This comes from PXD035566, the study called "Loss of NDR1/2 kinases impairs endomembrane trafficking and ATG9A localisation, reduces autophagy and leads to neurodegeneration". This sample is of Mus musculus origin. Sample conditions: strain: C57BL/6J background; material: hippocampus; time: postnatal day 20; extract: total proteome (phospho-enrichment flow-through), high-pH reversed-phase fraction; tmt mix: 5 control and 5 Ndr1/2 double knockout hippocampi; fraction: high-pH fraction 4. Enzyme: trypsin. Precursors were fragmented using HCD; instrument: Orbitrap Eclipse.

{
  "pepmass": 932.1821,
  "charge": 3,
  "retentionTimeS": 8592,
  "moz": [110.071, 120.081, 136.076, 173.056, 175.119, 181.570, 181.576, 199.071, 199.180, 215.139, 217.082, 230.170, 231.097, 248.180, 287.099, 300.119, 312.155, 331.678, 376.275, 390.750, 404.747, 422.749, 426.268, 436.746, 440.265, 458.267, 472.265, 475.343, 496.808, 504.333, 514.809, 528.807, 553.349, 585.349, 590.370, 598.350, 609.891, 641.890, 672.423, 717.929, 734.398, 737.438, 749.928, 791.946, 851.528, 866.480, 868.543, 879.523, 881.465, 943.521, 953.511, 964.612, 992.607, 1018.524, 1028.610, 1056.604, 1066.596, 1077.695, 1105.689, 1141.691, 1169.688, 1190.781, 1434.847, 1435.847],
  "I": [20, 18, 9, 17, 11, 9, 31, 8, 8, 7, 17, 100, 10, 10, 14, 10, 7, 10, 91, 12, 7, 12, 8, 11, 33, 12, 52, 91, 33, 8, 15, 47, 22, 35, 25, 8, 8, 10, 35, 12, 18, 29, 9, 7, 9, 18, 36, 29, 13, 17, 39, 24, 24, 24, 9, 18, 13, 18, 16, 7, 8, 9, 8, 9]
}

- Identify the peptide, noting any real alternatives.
  - [TMT6plex]-RM[Oxidation]EPIAIIITDTEISEFDVK[TMT6plex] (prob. 99%)

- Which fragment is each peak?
  376.275 is y1, 475.343 is y2, 590.370 is y3, 737.438 is y4, 866.480 is y5, 953.511 is y6, 1066.596 is y7, 331.678 is b3(2+), 436.746 is b5(2+), 943.521 is b6, 472.265 is b6(2+), 1056.604 is b7, 528.807 is b7(2+), 1169.688 is b8, 585.349 is b8(2+), 641.890 is b9(2+), 749.928 is b11(2+), 598.350 is b3-64, 879.523 is b6-64, 992.607 is b7-64, 1105.689 is b8-64, 1434.847 is b11-64, 791.946 is b12-17(2+), 1028.610 is a7, 1141.691 is a8, 199.071 is internal-TD-18, 215.139 is internal-IT, 217.082 is internal-TD, 231.097 is internal-TE, 120.081 is immonium F, 230.170 is intact tag, 1435.847 is b11-64 isotope

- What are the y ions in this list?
  y1, y2, y3, y4, y5, y6 and y7.

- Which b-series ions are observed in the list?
  b3, b5, b6, b7, b8, b9 and b11.